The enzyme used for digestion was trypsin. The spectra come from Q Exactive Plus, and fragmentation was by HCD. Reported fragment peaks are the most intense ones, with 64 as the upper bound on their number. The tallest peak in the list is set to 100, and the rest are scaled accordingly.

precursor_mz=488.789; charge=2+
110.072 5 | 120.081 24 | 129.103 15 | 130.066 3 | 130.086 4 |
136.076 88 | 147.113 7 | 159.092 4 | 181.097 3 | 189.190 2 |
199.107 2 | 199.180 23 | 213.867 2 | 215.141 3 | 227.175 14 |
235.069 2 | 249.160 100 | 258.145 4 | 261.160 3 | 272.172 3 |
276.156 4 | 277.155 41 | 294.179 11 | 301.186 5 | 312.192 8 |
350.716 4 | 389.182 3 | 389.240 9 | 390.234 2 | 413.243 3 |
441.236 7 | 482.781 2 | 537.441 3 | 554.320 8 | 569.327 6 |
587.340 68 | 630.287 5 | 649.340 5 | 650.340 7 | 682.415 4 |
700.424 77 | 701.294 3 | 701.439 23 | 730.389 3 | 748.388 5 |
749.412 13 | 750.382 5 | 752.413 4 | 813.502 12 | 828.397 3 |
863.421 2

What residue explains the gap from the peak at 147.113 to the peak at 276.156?
Here the gap is 129.043, a match for glutamate (E) with its residue mass of 129.043.

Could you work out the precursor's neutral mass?
Subtract 1.00728 from the m/z and multiply the result by 2: 975.563 Da.

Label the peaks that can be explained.
m/z 147.113: y1 +K
m/z 276.156: y2 +E
m/z 389.240: y3 +L
m/z 587.340: y5 +PT
m/z 700.424: y6 +L
m/z 350.716: y6(2+)
m/z 813.502: y7 +I
m/z 277.155: b2 +YI
m/z 129.103: y1-H2O
m/z 130.086: y1-NH3
m/z 258.145: y2-H2O
m/z 569.327: y5-H2O
m/z 682.415: y6-H2O
m/z 249.160: a2
m/z 181.097: internal-PT-H2O
m/z 199.107: internal-PT
m/z 199.180: internal-IL-CO
m/z 215.141: internal-TL
m/z 227.175: internal-IL
m/z 312.192: internal-LPT
m/z 441.236: internal-PTLE
m/z 136.076: immonium Y

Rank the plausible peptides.
YILPTLEK [near certain]

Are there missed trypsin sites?
Count: 0.

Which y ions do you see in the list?
y1, y2, y3, y5, y6 and y7.